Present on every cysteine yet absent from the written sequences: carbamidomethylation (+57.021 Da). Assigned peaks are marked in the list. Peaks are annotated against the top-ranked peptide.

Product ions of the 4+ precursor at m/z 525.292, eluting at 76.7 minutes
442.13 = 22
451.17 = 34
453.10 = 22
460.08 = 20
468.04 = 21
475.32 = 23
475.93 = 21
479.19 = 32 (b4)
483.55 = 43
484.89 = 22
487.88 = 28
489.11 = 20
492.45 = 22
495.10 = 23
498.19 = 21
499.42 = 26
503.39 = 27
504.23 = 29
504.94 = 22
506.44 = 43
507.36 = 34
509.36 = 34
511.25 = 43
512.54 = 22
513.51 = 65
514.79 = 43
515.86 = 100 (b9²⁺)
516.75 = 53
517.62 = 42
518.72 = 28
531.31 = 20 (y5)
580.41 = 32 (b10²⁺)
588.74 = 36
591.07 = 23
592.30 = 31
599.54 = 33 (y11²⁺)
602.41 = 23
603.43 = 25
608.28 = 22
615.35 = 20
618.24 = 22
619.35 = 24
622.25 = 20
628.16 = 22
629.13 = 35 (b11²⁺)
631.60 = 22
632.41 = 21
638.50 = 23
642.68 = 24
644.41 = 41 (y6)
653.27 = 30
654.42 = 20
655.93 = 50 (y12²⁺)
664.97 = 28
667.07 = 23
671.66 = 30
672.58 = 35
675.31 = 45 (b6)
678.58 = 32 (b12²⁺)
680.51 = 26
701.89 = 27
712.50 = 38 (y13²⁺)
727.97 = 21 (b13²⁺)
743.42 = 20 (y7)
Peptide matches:
  HPDEPVLLEEPVVLALAEK, probability 0.99
Modified residues: none
Formula: C96H156N22O30
Explained intensity: 26%
Cleavages seen: 10 of 18
Protein: Aldo-keto reductase family 1 member A1 (Akr1a1, Q9JII6)
Organism: Mus musculus
Measured neutral mass: 2097.139 Da

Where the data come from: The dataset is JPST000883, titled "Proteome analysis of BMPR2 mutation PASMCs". Sampled organism(s): Mus musculus. Recorded for this sample: material: pulmonary artery smooth muscle cells; treatment: hypoxia. Digestion protease: trypsin. Data acquired on Orbitrap Fusion ETD. Fragment masses are of low resolution, good to about 0.5 m/z.